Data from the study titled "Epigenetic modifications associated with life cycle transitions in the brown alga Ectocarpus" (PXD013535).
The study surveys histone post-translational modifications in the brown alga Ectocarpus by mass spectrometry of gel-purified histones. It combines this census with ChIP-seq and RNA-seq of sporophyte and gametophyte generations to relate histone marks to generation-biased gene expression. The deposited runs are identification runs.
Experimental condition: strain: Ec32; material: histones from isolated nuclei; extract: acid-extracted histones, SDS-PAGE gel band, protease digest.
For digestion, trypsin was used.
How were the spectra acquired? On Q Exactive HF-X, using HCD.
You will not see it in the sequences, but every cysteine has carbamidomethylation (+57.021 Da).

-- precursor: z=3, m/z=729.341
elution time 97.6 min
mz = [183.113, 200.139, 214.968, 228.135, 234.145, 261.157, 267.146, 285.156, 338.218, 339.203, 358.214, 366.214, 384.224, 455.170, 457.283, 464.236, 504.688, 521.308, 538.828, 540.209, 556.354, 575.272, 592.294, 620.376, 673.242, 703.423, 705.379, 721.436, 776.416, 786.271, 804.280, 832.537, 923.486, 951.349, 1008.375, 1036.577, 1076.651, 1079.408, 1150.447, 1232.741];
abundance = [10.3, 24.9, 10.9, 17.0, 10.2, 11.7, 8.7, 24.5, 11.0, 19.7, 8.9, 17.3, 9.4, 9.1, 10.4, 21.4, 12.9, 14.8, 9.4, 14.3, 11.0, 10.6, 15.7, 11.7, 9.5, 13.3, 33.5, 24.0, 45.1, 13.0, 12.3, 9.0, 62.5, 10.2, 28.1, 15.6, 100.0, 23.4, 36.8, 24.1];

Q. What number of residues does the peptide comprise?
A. 20 residues in total.

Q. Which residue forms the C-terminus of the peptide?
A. That is lysine (K).

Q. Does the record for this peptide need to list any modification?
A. None.

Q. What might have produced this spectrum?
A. DMHAMSMFGAALFALQTESK
Confidence: 0.99
Could also be: n/a

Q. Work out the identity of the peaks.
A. {"y(2)": 234.15, "internal-LF": 261.16, "b(4)": 455.17, "y(4)": 464.24, "b(9)^2": 504.69, "b(10)^2": 540.21, "y(5)-NH3": 575.27, "y(5)": 592.29, "b(6)": 673.24, "y(6)": 705.38, "y(7)": 776.42, "b(7)-H2O": 786.27, "b(7)": 804.28, "y(8)": 923.49, "b(8)": 951.35, "b(9)": 1008.38, "y(9)": 1036.58, "b(10)": 1079.41, "b(11)": 1150.45}

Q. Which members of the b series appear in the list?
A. b4, b6, b7, b8, b9, b10 and b11.

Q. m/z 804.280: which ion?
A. m/z 804.280 is assigned as b(7), that is, the first 7 residues (DMHAMSM), charge 1+.

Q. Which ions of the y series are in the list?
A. y2, y4, y5, y6, y7, y8 and y9.